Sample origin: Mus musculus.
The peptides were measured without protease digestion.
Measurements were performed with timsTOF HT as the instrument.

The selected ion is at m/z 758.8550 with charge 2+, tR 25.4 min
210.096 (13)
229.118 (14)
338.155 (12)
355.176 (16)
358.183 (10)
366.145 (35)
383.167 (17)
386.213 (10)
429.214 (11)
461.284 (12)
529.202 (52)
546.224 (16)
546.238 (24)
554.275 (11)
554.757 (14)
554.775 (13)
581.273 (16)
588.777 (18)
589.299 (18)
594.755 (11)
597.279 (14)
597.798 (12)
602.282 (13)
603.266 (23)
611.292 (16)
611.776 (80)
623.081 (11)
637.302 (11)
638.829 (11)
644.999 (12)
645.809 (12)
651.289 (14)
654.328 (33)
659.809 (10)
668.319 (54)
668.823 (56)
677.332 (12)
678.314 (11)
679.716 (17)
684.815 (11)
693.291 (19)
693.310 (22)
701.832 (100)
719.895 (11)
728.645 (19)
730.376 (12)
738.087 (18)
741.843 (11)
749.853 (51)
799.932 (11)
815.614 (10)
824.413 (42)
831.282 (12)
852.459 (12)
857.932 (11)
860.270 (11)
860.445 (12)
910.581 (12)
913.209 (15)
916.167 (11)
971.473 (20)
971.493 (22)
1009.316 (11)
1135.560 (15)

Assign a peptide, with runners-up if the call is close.
NPGNYFTKGGADLY, very strong

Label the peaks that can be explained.
internal-DL	229.118
b4-NH3	366.145
b4	383.167
b5-NH3	529.202
b5	546.224
b12-NH3 2+	603.266
b12 2+	611.776
b13-NH3 2+	659.809
b13 2+	668.319
b13 2+ 13C	668.823
b6	693.291
y13-NH3 2+	693.310
y13 2+	701.832
parent-H2O 2+	749.853
y8	824.413
y9	971.493

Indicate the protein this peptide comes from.
Semenoclotin (Q62216), residues 356 to 369.

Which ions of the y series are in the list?
y8, y9 and y13.